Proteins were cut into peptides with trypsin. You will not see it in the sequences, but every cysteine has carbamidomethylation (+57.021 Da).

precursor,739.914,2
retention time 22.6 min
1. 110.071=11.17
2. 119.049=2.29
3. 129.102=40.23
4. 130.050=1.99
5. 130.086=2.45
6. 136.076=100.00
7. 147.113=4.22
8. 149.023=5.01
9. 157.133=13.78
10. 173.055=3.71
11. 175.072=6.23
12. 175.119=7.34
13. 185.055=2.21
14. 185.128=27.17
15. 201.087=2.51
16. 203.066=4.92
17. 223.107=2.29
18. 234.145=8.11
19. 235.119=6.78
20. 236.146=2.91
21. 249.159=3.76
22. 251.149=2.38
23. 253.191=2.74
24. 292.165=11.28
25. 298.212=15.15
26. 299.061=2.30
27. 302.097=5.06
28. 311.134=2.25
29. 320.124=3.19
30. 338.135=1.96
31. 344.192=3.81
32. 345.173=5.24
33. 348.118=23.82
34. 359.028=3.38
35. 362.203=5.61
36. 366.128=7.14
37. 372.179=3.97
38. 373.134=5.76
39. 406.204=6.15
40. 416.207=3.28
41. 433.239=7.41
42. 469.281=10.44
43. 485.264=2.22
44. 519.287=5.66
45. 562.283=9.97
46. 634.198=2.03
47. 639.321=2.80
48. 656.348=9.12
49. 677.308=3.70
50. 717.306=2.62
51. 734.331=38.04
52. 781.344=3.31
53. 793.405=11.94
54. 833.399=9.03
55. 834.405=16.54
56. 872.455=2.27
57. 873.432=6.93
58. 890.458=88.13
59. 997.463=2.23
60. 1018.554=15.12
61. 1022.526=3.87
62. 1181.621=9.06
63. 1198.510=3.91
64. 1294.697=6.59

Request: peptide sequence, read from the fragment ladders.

The precursor has m/z 739.914 and charge 2+, which gives a neutral mass of 1477.813 Da.

y series, reading in from the C-terminus, initial value water plus a proton (19.018):
y1 175.119: +156.101 = R
y ion 406.204: +231.085 = a gap (could be A + C(+57.02), in either order)
y ion 519.287: +113.083 = L/I
y ion 656.348: +137.061 = H
y ion 793.405: +137.057 = H
y ion 890.458: +97.053 = P
y ion 1018.554: +128.096 = K
y ion 1181.621: +163.067 = Y
y ion 1294.697: +113.076 = L/I
From the last y ion to the intact peptide (MH+): 184.12 = a gap (could be A + L/I, in either order)

b ladder, read from the N-terminal end, beginning with a proton (1.007):
b2 185.128: +184.121 = a gap (could be A + L/I, in either order)
b3 298.212: +113.084 = L/I

The steps fix [184.121]LYKPHHL[231.085]R, where a mass stands for residues that they leave open. L is written for L/I.

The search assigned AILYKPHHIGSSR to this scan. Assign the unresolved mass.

AI accounts for the 184.121 gap (calc. 184.121).
GSS accounts for the 231.085 gap (calc. 231.086).
Total: 1477.815 Da calculated, 1477.813 Da from the precursor.

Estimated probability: 0.99
Annotation: 110.071 [imm H], 136.076 [imm Y], 157.133 [a2], 175.072 [int(SS)], 175.119 [y1], 185.128 [b2], 235.119 [int(PH)], 251.149 [int(HI)], 292.165 [int(YK)], 298.212 [b3], 372.179 [int(PHH)], 406.204 [y4], 485.264 [int(PHHI)], 519.287 [y5], 639.321 [y6-NH3], 656.348 [y6], 793.405 [y7], 872.455 [y8-H2O], 873.432 [y8-NH3], 890.458 [y8], 1018.554 [y9], 1181.621 [y10], 1294.697 [y11]